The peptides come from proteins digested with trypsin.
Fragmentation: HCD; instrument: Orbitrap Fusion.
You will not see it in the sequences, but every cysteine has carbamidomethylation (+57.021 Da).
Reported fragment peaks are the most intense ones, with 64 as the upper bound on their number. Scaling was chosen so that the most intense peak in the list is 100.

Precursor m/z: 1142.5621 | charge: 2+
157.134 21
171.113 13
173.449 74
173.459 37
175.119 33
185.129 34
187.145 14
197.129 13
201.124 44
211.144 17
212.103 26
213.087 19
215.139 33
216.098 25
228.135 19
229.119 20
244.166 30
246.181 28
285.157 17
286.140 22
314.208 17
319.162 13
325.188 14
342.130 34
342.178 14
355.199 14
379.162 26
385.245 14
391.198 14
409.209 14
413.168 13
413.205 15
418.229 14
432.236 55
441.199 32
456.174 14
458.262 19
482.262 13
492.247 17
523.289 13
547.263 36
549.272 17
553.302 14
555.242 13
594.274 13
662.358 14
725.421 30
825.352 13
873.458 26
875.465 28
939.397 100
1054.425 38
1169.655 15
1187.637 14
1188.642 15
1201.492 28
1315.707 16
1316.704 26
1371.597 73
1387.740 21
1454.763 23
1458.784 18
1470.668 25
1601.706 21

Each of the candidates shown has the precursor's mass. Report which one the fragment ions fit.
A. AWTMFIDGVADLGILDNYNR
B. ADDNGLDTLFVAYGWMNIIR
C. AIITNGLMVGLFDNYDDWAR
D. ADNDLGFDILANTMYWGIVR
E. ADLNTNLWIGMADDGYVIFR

AIITNGLMVGLFDNYDDWAR, labeled C.

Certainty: 99%
Peak identities: 157.134 is a2; 175.119 is y1; 185.129 is b2; 285.157 is NGL internal; 432.236 is y3; 547.263 is y4; 553.302 is b6-17; 825.352 is y6; 939.397 is y7; 1054.425 is y8; 1201.492 is y9; 1371.597 is y11; 1470.668 is y12; 1601.706 is y13